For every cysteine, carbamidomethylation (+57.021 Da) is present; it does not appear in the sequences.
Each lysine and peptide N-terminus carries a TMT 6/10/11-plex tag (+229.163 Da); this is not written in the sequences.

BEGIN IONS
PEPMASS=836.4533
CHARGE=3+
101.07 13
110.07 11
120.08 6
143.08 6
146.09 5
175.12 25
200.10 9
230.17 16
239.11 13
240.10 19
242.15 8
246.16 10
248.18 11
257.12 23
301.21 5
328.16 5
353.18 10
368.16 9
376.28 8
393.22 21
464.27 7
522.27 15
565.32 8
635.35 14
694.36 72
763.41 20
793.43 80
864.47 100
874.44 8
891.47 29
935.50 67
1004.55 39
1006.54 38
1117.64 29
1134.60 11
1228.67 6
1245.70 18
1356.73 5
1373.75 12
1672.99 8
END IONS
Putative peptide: AYTEVAAAQQQLLQQLEFAR
Estimated probability: 99%
Error: -0.1 ppm
Explained intensity: 89%
Bond coverage: 19 of 19
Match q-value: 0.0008
Source protein: Envoplakin (EVPL, Q92817)
Protein positions: 863-882
Organism: Homo sapiens
Order taken from the database: none
Ion assignments: 101.07 [imm Q], 120.08 [imm F], 143.08 [AA internal], 175.12 [y1+], 200.10 [AQ internal], 230.17 [intact tag], 242.15 [QL internal], 246.16 [y2+], 257.12 [QQ internal], 301.21 [b1+], 328.16 [AQQ internal], 393.22 [y3+], 464.27 [b2+], 522.27 [y4+], 565.32 [b3+], 635.35 [y5+], 694.36 [b4+], 763.41 [y6+], 793.43 [b5+], 864.47 [b6+], 874.44 [y7-NH3+], 891.47 [y7+], 935.50 [b7+], 1004.55 [y8+], 1006.54 [b8+], 1117.64 [y9+], 1134.60 [b9+], 1228.67 [y10-NH3+], 1245.70 [y10+], 1356.73 [y11-NH3+], 1373.75 [y11+]

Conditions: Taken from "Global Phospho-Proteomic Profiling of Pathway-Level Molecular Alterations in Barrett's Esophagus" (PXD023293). The sample was sourced from Homo sapiens. Sample conditions: material: esophageal biopsy; multiplexed: Barrett's esophagus, paired adjacent normal and non-Barrett's control biopsies. For digestion, trypsin was used. Analysis was carried out on Q Exactive HF-X. Charge deconvolution was applied to those fragments whose charge was readable.